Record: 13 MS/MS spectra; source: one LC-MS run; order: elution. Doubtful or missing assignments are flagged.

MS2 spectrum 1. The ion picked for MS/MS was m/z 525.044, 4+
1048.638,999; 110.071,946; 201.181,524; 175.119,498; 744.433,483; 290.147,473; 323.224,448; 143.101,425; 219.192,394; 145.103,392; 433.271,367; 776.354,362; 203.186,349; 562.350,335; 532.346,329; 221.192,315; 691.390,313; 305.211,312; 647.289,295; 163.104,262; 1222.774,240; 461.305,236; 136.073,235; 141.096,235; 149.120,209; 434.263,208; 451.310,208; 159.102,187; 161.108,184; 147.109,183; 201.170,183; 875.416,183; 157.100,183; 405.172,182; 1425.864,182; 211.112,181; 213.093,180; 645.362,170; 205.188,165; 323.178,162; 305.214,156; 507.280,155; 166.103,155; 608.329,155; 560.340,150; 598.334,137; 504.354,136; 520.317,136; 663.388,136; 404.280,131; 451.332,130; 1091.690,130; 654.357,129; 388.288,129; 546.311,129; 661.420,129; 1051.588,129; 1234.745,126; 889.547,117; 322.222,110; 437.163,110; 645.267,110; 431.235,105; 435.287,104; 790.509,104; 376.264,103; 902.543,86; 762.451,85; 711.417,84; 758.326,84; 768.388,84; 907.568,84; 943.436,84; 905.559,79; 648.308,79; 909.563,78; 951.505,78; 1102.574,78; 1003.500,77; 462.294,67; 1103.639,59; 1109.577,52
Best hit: K(itraq8)EEVK(itraq8)VEIEDDR
Est. probability: 95%
Other possibilities: none
Modified residues: an iTRAQ 8-plex tag on K1 and an iTRAQ 8-plex tag on K5
Monoisotopic mass: 2096.1575 Da
Intensity explained: 22%
Assignments:
175.119 → y(1)
290.147 → y(2)
305.211 → tag ion
405.172 → y(3)
562.350 → b(2)
645.362 → y(8)-H2O(2+)
647.289 → y(5)
654.357 → y(8)(2+)
661.420 → b(6)(2+)
663.388 → a(3)
691.390 → b(3)
758.326 → y(6)-H2O
776.354 → y(6)
875.416 → y(7)
1222.774 → b(5)

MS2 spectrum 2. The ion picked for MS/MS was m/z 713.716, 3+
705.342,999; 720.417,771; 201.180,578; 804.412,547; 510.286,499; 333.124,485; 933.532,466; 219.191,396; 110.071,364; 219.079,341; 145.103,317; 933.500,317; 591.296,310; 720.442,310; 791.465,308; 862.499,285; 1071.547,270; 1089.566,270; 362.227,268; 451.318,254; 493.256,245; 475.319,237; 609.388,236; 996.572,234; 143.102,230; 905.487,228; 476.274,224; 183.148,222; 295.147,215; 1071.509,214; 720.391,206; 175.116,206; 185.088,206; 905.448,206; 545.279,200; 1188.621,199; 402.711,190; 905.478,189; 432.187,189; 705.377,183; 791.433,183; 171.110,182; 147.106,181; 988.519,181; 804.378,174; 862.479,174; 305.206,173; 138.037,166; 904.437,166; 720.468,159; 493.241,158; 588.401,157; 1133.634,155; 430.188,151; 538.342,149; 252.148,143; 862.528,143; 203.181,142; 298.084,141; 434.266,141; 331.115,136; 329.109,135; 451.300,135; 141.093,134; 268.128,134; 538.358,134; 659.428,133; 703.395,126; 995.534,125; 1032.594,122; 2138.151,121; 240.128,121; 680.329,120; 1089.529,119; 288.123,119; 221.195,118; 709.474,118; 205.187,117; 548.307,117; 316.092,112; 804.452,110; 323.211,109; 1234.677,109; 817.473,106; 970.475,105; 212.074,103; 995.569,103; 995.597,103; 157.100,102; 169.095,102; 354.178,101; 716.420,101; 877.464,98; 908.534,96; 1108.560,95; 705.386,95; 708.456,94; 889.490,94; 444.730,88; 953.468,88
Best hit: (itraq8)-GNN(deam)NVTTTVAAAPIPTHR
Est. probability: 90%
Other possibilities: (itraq8)-GNNN(deam)VTTTVAAAPIPTHR - 5%
Modified residues: an iTRAQ 8-plex tag on the N-terminus and deamidation on N3
Monoisotopic mass: 2138.1387 Da
Intensity explained: 35%
Assignments for the first candidate:
110.071 → imm H
175.116 → y(1)
295.147 → y(2)-NH3
362.227 → b(1)
476.274 → b(2)
493.256 → y(4)-NH3
510.286 → y(4)
591.296 → b(3)
703.395 → y(6)-NH3
705.342 → b(4)
720.417 → y(6)
791.465 → y(7)
804.412 → b(5)
862.499 → y(8)
877.464 → a(6)
905.478 → b(6)
933.532 → y(9)
988.519 → b(7)-H2O
1032.594 → y(10)
1089.566 → b(8)-H2O
1133.634 → y(11)
1188.621 → b(9)-H2O
1234.677 → y(12)

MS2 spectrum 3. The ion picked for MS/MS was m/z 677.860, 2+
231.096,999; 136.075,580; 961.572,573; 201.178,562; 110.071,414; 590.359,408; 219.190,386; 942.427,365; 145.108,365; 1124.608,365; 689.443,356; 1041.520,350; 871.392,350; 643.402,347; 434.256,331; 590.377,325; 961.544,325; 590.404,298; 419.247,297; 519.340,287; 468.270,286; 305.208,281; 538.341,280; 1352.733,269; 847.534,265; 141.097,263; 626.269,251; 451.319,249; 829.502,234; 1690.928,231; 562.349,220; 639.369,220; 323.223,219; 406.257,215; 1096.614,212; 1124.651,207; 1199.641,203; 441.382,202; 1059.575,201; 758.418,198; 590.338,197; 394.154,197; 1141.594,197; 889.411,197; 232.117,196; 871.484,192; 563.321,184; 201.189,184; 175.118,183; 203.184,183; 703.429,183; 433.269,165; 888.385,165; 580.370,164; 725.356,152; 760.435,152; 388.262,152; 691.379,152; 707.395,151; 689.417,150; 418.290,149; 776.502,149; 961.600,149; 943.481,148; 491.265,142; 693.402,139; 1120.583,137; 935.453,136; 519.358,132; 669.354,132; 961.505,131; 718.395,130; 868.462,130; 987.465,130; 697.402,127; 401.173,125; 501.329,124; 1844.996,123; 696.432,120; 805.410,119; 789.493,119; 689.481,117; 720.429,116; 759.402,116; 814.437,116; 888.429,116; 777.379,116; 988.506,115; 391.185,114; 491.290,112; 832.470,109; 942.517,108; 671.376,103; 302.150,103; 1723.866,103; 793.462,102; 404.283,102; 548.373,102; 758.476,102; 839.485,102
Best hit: (itraq8)-TLAVSANYPD
Est. probability: 99%
Other possibilities: none
Modified residues: an iTRAQ 8-plex tag on the N-terminus
Monoisotopic mass: 1353.7083 Da
Intensity explained: 21%
Assignments:
136.075 → imm Y
231.096 → y(2)
305.208 → tag ion
394.154 → y(3)
406.257 → b(1)
501.329 → b(2)-H2O
519.340 → b(2)
590.377 → b(3)
689.443 → b(4)
829.502 → b(6)-H2O
961.544 → b(7)
1096.614 → a(8)
1124.608 → b(8)

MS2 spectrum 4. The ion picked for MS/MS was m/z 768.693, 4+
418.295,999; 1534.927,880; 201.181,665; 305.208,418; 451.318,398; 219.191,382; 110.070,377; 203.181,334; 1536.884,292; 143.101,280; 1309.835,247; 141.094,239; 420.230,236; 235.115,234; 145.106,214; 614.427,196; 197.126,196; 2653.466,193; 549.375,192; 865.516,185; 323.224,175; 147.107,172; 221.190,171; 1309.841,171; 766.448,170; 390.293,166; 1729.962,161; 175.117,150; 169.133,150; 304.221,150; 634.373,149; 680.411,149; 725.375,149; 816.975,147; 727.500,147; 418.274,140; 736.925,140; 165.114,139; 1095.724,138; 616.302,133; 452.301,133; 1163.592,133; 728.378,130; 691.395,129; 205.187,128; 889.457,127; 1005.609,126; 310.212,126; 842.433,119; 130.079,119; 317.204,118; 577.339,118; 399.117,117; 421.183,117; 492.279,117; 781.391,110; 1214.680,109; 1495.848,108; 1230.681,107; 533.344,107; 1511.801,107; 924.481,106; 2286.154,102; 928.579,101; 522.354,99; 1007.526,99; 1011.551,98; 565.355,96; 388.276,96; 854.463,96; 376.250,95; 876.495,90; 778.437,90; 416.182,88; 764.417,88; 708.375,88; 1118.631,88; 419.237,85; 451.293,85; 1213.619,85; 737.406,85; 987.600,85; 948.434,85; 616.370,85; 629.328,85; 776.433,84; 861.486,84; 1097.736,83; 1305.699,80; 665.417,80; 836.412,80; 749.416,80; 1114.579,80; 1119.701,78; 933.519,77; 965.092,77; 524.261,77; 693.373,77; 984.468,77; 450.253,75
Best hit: (itraq8)-IPVISNVDAQPHADPDTIK(itraq8)K(itraq8) via the M+1 peak
Est. probability: 65%
Other possibilities: (itraq8)-IPVISN(deam)VDAQPHADPDTIK(itraq8)K(itraq8) - 15%; (itraq8)-IPVISNVDAQ(deam)PHADPDTIK(itraq8)K(itraq8) - 10%
Assignments for the first candidate:
110.070 → imm H
310.212 → PVI internal
418.295 → b(1)
421.183 → PHAD internal
451.318 → y(1)
549.375 → y(4)(2+)
577.339 → y(10)(3+)
614.427 → b(3)
727.500 → b(4)
816.975 → y(9)(2+)
865.516 → y(10)(2+)
928.579 → b(6)
1097.736 → y(4)
1309.835 → y(6)
2653.466 → y(19)

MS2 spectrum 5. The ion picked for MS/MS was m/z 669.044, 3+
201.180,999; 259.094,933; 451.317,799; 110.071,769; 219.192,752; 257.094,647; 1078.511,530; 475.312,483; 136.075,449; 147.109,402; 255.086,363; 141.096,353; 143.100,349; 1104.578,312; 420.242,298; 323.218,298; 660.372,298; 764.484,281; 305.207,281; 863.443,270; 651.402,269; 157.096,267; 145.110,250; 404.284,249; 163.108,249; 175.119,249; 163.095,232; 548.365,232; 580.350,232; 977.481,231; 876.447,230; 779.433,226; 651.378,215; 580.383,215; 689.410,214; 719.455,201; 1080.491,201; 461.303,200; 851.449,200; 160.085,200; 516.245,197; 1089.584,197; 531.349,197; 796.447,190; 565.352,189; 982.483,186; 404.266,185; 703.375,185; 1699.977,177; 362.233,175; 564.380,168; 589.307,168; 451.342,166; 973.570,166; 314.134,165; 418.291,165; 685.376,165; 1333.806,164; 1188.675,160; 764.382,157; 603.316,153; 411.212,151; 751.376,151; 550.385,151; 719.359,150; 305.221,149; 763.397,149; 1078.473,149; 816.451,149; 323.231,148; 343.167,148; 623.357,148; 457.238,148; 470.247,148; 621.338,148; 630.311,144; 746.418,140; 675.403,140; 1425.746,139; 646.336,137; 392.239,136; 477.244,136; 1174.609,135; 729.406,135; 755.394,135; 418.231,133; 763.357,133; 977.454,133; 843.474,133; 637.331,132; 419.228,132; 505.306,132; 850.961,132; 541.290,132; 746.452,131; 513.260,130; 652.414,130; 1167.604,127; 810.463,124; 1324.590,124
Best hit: (itraq8)-VAVN(deam)GINMHIAEK(itraq8)
Est. probability: 95%
Other possibilities: none
Modified residues: an iTRAQ 8-plex tag on the N-terminus, deamidation on N4 and an iTRAQ 8-plex tag on K13
Monoisotopic mass: 2004.1288 Da
Intensity explained: 16%
Assignments:
110.071 → imm H
404.284 → b(1)
451.317 → y(1)
475.312 → b(2)
580.350 → y(2)
621.338 → b(9)(2+)
651.402 → y(3)
689.410 → b(4)
729.406 → b(5)-NH3
764.484 → y(4)
973.570 → b(7)

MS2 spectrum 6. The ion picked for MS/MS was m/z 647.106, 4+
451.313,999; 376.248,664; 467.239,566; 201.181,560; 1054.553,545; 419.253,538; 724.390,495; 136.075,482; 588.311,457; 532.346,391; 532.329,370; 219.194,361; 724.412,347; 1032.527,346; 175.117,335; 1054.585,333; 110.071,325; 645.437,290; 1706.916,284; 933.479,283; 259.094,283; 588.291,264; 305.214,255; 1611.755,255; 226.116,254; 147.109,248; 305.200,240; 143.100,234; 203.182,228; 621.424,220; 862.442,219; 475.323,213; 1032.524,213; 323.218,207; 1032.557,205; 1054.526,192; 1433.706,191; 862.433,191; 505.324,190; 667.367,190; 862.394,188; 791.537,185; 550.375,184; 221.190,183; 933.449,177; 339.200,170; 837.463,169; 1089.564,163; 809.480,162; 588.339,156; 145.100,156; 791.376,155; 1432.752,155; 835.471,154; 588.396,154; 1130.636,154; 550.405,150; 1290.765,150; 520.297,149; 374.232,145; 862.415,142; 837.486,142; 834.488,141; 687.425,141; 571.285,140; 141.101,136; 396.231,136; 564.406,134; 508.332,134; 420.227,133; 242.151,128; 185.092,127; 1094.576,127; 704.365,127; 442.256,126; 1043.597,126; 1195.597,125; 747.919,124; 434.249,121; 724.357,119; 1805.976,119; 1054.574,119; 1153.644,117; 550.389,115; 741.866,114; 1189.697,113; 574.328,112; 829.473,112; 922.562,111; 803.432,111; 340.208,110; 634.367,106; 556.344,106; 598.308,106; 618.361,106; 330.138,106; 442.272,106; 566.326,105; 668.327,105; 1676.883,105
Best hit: (itraq8)-NTFGLAAGGPLQVPQLQPGTSAR via the M+1 peak
Est. probability: 85%
Other possibilities: none
Modified residues: an iTRAQ 8-plex tag on the N-terminus
Monoisotopic mass: 2583.4076 Da
Intensity explained: 14%
Assignments:
175.117 → y(1)
419.253 → b(1)
520.297 → b(2)
571.285 → y(6)-NH3
588.311 → y(6)
667.367 → b(3)
724.390 → b(4)
803.432 → y(16)(2+)
809.480 → a(5)
837.486 → b(5)
1054.574 → y(10)
1153.644 → y(11)
1676.883 → y(17)

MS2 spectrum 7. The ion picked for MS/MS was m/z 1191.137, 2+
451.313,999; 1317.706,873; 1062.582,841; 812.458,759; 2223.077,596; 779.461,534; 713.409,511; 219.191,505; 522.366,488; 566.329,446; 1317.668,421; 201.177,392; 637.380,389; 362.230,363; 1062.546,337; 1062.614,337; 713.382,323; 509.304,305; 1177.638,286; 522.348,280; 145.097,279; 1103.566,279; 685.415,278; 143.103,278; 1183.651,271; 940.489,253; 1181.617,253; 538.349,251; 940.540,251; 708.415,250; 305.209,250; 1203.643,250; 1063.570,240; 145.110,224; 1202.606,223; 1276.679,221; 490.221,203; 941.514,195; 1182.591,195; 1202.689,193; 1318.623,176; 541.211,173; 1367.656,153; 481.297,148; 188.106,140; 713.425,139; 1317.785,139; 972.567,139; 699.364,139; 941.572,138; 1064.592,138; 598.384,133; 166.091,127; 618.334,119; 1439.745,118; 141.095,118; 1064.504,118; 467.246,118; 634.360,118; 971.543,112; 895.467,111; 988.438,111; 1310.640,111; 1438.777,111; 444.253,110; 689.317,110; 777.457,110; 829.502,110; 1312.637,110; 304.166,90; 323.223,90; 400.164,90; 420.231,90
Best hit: (itraq8)-GFGFVQYVDPADAADAK(itraq8) via the M+2 peak
Est. probability: 99%
Other possibilities: none
Modified residues: an iTRAQ 8-plex tag on the N-terminus and an iTRAQ 8-plex tag on K17
Monoisotopic mass: 2378.2368 Da
Intensity explained: 38%
Assignments:
304.166 → GFV internal
305.209 → tag ion
362.230 → b(1)
451.313 → y(1)
509.304 → b(2)
522.348 → y(2)
566.329 → b(3)
637.380 → y(3)
708.415 → y(4)
713.382 → b(4)
779.461 → y(5)
812.458 → b(5)
1062.582 → y(8)
1103.566 → b(7)
1181.617 → parent-NH3(2+)
1276.679 → y(10)
1317.668 → b(9)
1439.745 → y(11)

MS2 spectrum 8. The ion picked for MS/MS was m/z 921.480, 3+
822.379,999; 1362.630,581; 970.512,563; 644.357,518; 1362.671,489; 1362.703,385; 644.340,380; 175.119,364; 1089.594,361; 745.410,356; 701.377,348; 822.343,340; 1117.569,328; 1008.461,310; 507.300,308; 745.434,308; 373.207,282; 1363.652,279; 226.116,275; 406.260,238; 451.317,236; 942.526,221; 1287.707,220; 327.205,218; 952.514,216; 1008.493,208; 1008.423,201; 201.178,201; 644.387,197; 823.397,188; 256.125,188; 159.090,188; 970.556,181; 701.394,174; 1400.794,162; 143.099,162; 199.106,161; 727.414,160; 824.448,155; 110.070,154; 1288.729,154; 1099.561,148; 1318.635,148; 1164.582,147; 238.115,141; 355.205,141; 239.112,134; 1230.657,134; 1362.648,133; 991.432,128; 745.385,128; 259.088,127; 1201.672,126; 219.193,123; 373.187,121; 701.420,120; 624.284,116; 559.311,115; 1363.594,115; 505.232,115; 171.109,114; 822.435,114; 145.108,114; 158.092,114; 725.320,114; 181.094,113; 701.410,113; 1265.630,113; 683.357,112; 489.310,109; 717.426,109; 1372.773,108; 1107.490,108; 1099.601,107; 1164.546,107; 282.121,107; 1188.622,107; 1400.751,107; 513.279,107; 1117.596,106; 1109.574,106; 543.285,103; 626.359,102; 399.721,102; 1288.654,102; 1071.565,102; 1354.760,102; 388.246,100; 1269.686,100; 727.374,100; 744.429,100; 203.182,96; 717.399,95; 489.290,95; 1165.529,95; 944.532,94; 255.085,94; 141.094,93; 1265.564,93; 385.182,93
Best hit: (itraq8)-TTHTPQFLGLPTGVWPTGGGYDR
Est. probability: 99%
Other possibilities: none
Modified residues: an iTRAQ 8-plex tag on the N-terminus
Monoisotopic mass: 2761.4131 Da
Intensity explained: 40%
Assignments:
110.070 → imm H
158.092 → y(1)-NH3
159.090 → imm W
175.119 → y(1)
373.187 → PQF internal
373.207 → b(4)(2+)
406.260 → b(1)
489.290 → b(2)-H2O
507.300 → b(2)
559.311 → b(7)(2+)
624.284 → y(6)
626.359 → b(3)-H2O
644.357 → b(3)
725.320 → y(7)
727.414 → b(4)-H2O
745.410 → b(4)
822.379 → y(8)
824.448 → b(5)-H2O
942.526 → a(6)
952.514 → b(6)-H2O
970.512 → b(6)
991.432 → y(9)-NH3
1008.461 → y(9)
1089.594 → b(18)-H2O(2+)
1099.601 → b(7)-H2O
1117.596 → b(7)
1164.546 → y(11)
1230.657 → b(8)
1269.686 → b(9)-H2O
1287.707 → b(9)
1362.648 → y(13)
1400.794 → b(10)

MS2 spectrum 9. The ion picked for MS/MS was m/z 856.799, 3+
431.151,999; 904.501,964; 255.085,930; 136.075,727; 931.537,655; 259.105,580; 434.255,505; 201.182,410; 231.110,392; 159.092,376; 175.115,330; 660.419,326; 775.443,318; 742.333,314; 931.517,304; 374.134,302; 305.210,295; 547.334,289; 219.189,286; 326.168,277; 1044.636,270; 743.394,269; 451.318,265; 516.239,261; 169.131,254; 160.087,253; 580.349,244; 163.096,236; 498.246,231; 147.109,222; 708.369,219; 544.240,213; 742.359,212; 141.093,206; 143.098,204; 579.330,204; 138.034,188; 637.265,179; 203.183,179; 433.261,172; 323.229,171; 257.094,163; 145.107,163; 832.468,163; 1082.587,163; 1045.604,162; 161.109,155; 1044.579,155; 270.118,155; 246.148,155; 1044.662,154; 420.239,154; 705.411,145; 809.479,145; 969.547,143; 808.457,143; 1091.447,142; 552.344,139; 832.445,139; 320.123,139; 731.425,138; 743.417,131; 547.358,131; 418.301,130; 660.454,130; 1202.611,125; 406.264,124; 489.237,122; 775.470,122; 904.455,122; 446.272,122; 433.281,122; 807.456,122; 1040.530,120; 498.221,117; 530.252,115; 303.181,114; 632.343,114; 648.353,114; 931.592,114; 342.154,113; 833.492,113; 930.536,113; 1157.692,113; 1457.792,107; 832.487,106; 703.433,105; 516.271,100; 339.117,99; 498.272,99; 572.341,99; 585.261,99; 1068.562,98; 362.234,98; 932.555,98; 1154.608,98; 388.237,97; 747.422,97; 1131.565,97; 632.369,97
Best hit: (itraq8)-EILN(deam)GVILEQSYPVEYIQR
Est. probability: 99%
Other possibilities: none
Modified residues: an iTRAQ 8-plex tag on the N-terminus and deamidation on N4
Monoisotopic mass: 2567.3790 Da
Intensity explained: 26%
Assignments:
136.075 → imm Y
303.181 → y(2)
305.210 → tag ion
326.168 → PVE internal
406.264 → a(1)
434.255 → b(1)
547.334 → b(2)
579.330 → y(4)
660.419 → b(3)
708.369 → y(5)
775.443 → b(4)
832.468 → b(5)
904.501 → y(7)
931.537 → b(6)
1044.636 → b(7)
1157.692 → b(8)

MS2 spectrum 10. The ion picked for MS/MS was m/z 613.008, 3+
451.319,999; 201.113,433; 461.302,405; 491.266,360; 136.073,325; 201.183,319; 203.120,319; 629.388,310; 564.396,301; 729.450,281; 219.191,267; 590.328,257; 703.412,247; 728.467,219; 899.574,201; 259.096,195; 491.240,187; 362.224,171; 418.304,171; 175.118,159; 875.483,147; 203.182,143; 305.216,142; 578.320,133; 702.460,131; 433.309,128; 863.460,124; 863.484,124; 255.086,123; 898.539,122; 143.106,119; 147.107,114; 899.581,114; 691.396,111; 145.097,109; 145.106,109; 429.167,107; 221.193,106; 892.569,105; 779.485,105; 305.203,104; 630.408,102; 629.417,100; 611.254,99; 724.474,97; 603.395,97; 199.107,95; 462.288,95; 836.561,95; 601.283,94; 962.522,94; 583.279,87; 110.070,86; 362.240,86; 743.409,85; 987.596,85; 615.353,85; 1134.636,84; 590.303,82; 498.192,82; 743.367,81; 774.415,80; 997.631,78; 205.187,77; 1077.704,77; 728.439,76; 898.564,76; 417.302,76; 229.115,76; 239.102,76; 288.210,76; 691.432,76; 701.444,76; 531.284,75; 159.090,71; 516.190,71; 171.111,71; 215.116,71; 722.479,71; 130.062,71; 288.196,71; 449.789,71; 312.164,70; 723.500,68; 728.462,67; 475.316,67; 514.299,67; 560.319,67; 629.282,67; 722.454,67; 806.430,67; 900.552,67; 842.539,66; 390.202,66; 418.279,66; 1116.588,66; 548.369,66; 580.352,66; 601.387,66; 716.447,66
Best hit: (itraq8)-WSLN(deam)GVTALVTGGTR
Est. probability: 90%
Other possibilities: none
Modified residues: an iTRAQ 8-plex tag on the N-terminus and deamidation on N4
Monoisotopic mass: 1836.0048 Da
Intensity explained: 14%
Assignments:
159.090 → imm W
175.118 → y(1)
491.266 → y(5)
560.319 → b(2)-H2O
578.320 → b(2)
590.328 → y(6)
691.396 → b(3)
703.412 → y(7)
806.430 → b(4)
863.460 → b(5)
875.483 → y(9)
962.522 → b(6)
1116.588 → b(8)-H2O

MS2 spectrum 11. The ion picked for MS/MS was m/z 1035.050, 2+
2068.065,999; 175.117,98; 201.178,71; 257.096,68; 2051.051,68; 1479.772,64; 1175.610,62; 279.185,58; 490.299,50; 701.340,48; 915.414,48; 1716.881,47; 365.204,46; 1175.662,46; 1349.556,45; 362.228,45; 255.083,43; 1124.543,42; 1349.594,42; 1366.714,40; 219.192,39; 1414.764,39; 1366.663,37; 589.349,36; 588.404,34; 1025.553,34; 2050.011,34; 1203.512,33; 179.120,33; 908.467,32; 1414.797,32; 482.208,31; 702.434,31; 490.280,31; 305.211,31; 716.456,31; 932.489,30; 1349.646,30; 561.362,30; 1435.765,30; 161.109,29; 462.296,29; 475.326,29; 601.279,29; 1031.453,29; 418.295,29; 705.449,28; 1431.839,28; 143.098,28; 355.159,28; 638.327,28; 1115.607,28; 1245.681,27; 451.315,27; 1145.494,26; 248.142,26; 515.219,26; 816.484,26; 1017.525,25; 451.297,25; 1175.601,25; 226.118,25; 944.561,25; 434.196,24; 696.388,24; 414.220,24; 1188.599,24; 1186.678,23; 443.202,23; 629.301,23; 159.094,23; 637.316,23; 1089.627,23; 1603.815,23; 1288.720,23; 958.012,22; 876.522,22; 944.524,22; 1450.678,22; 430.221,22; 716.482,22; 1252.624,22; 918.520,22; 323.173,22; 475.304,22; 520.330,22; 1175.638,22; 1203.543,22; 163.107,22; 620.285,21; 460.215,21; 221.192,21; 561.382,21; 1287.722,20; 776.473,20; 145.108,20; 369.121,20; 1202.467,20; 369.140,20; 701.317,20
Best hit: (itraq8)-GQVLNQTSLWWFER via the M+1 peak
Est. probability: 99%
Other possibilities: none
Modified residues: an iTRAQ 8-plex tag on the N-terminus
Monoisotopic mass: 2067.0845 Da
Intensity explained: 17%
Assignments:
159.094 → imm W
175.117 → y(1)
305.211 → tag ion
362.228 → b(1)
434.196 → y(3)-NH3
462.296 → a(2)
490.299 → b(2)
561.362 → a(3)
620.285 → y(4)-NH3
637.316 → y(4)
702.434 → b(4)
816.484 → b(5)
944.561 → b(6)
1025.553 → parent-H2O(2+)
1115.607 → b(8)-NH3
1124.543 → y(8)
1252.624 → y(9)
1349.646 → y(10)-NH3
1366.663 → y(10)
1414.764 → b(10)-NH3

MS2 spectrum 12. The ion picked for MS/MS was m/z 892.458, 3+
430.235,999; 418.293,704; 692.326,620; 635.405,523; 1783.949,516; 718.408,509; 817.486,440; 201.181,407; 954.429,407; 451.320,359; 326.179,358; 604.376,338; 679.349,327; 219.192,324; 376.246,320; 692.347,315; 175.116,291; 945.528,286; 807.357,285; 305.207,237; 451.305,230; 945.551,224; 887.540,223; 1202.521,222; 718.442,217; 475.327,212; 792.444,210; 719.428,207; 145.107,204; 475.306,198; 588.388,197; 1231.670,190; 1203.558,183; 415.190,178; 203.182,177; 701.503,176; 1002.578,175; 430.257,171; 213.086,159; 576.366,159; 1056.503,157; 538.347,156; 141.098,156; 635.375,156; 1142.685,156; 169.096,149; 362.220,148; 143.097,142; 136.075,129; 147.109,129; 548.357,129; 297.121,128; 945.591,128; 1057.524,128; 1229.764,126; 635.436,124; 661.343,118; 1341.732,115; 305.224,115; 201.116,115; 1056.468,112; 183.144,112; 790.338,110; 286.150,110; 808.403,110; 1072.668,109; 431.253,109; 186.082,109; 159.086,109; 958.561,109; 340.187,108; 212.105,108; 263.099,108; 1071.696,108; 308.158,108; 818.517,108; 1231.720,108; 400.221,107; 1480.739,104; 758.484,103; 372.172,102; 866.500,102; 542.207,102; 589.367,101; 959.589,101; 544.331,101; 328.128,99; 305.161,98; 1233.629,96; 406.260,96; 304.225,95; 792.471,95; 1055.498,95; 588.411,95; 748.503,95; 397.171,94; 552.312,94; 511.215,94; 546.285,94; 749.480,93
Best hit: (itraq8)-LWNVQTGQQLFTFN(deam)FDSPAR via the M+1 peak
Est. probability: 90%
Other possibilities: none
Modified residues: an iTRAQ 8-plex tag on the N-terminus and deamidation on N14
Monoisotopic mass: 2673.3494 Da
Intensity explained: 33%
Assignments:
175.116 → y(1)
326.179 → y(3)-NH3
415.190 → QTGQ internal
418.293 → b(1)
430.235 → y(4)
511.215 → FTFN(deam) internal
604.376 → b(2)
692.326 → y(6)
718.408 → b(3)
790.338 → y(7)-NH3
807.357 → y(7)
817.486 → b(4)
945.551 → b(5)
954.429 → y(8)
1055.498 → y(9)
1056.503 → y(9) iso1
1202.521 → y(10)
1231.670 → b(8)
1341.732 → b(9)-H2O

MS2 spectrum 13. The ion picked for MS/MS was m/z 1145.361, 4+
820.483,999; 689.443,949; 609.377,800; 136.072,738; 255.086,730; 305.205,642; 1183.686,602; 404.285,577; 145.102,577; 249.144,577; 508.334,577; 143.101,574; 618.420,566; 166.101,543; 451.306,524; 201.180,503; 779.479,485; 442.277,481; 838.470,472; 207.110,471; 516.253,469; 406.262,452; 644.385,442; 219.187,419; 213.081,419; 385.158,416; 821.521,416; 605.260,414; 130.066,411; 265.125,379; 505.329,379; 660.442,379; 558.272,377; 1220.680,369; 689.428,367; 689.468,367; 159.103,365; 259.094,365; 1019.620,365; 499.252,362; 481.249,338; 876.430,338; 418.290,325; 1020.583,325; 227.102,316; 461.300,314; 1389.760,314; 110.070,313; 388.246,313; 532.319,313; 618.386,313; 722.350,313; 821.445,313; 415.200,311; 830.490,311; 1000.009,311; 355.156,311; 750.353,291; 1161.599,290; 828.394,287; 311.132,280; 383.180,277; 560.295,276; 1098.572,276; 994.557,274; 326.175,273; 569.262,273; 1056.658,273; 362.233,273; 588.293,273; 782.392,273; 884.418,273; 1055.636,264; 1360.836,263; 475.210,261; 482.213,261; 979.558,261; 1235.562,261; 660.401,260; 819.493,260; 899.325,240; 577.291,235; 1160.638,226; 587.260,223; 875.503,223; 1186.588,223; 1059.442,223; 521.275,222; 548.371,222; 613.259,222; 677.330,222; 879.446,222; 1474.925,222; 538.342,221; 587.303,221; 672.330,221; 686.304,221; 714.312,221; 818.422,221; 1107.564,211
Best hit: (itraq8)-TVLAMPEN(deam)GIGLFPDVGFAYIAAQSPGEGSVGAYLGLTGK(itraq8) via the M+1 peak
Est. probability: 85%
Other possibilities: none
Modified residues: an iTRAQ 8-plex tag on the N-terminus, deamidation on N8 and an iTRAQ 8-plex tag on K40
Monoisotopic mass: 4576.4025 Da
Intensity explained: 21%
Assignments:
136.072 → imm Y
406.262 → b(1)
451.306 → y(1)
505.329 → b(2)
508.334 → y(2)
609.377 → y(3)
618.420 → b(3)
689.443 → b(4)
779.479 → y(5)
820.483 → b(5)
1055.636 → y(7)
1161.599 → b(8)
1183.686 → y(9)

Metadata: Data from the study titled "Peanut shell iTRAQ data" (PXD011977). Taxonomy: Arachis hypogaea. Proteins were subjected to digestion with trypsin. Instrument for these spectra: TripleTOF 5600.